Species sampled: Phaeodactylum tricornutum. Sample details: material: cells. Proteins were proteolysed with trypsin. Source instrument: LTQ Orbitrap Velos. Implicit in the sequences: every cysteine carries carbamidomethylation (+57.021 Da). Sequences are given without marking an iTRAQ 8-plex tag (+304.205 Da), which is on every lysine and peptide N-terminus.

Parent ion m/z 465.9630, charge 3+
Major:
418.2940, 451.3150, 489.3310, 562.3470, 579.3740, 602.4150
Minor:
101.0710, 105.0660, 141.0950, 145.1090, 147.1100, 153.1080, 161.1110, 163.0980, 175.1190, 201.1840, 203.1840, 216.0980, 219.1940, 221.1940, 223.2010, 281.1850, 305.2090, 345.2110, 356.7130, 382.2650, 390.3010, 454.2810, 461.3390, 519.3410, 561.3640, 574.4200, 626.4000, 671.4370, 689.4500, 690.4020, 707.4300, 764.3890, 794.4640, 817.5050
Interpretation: LALSQQK, probability 99%
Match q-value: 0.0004 | Protein match: Coatomer subunit alpha (PHATRDRAFT_21929, B7G4Z7) | Residues: 631-637 | Taxon: Phaeodactylum tricornutum | Neutral mass: 1394.867 Da | Order not fixed by the main ion series: none
Labelled peaks: imm(Q) = 101.07 | internal SQ = 216.10 | tag ion = 305.21 | a1 = 390.30 | b1 = 418.29 | y1 = 451.32 | y5²⁺ = 454.28 | a2 = 461.34 | b2 = 489.33 | y2-H2O = 561.36 | y2-NH3 = 562.35 | a3 = 574.42 | y2 = 579.37 | b3 = 602.42 | b4-H2O = 671.44 | b4 = 689.45 | y3-NH3 = 690.40 | y3 = 707.43 | y4 = 794.46 | b5 = 817.51